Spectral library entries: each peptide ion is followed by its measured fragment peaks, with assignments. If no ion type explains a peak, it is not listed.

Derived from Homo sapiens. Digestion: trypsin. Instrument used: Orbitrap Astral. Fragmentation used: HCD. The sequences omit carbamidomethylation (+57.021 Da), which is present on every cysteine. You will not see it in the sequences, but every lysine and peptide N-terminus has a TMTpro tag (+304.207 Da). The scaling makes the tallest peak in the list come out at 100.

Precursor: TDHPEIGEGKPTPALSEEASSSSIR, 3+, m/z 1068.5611
[1531.76,100] = y15
[521.29,77] = b2
[658.35,57] = b3
[1273.67,56] = y22++
[836.96,47] = b10++
[1333.66,44] = y13
[1342.70,30] = y23++ isotope
[630.35,27] = a3
[1104.07,22] = y19++
[1052.49,21] = y10
[884.45,20] = b5
[1165.57,19] = y11
[175.12,18] = y1
[707.36,18] = y7
[406.26,17] = b1
[936.01,17] = b12++
[836.41,16] = y8
[462.27,14] = y4
[997.52,14] = b6
[827.96,12] = b10-H2O++
[1328.18,12] = b20++
[1011.54,12] = b14-NH3++
[1020.05,10] = b14++
[1066.56,10] = y18-H2O++
[1342.19,10] = y23++
[965.45,9] = y9
[1399.72,9] = y24++
Posterior probability: 0.99

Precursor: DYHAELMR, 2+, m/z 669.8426
[919.44,100] = y7
[460.73,62] = b5++
[175.12,48] = y1
[420.24,33] = b1
[110.07,24] = immonium H
[583.30,18] = b2
[419.24,18] = y3
[305.21,16] = intact tag
[517.27,15] = b6++
[619.32,14] = y5
[289.13,11] = y2-NH3
[1164.56,10] = b7
[720.36,9] = b3
[396.20,9] = b4++
[112.09,8] = immonium R-NH3
[548.29,8] = y4
[338.15,7] = int HAE
[739.36,6] = y6-NH3
[501.21,6] = int YHAE
Posterior probability: 0.99